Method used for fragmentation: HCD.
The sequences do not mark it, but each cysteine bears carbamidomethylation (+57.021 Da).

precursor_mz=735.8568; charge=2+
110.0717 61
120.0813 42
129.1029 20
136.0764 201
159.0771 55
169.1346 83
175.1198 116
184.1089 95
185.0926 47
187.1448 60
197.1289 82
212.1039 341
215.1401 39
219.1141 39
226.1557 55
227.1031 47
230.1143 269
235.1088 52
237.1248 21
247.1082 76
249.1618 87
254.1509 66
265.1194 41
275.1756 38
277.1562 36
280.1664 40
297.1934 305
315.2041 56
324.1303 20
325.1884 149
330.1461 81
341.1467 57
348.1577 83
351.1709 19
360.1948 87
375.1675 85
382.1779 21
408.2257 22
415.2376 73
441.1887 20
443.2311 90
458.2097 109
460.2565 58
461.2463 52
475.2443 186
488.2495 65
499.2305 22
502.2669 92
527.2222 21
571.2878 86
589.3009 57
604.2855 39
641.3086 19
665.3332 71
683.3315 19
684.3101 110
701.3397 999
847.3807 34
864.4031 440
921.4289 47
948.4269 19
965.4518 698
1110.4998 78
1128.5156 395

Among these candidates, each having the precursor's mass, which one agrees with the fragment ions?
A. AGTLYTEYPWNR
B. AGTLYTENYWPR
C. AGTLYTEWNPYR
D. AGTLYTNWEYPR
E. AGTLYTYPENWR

Choice E (AGTLYTYPENWR). Matched b and y ions stand at 6 for A, 5 for B, 5 for C, 5 for D and 8 for E.

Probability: 99%
Fragment ions: 701.3397 y(5) | 965.4518 y(7) | 864.4031 y(6) | 1128.5156 y(8) | 212.1039 b(3)-H2O | 230.1143 b(3) | 136.0764 Y immonium | 475.2443 y(3) | 325.1884 b(4)-H2O | 175.1198 y(1) | 684.3101 y(5)-NH3 | 249.1618 LY-CO internal | 197.1289 TL-H2O internal | 247.1082 YT-H2O internal | 488.2495 b(5)-H2O | 187.1448 TL-CO internal | 589.3009 b(6)-H2O | 341.1467 PEN internal | 159.0771 GT internal | 227.1031 PE internal | 265.1194 YT internal | 215.1401 TL internal | 604.2855 y(4) | 277.1562 LY internal | 847.3807 y(6)-NH3 | 237.1248 YT-CO internal | 683.3315 y(5)-H2O | 948.4269 y(7)-NH3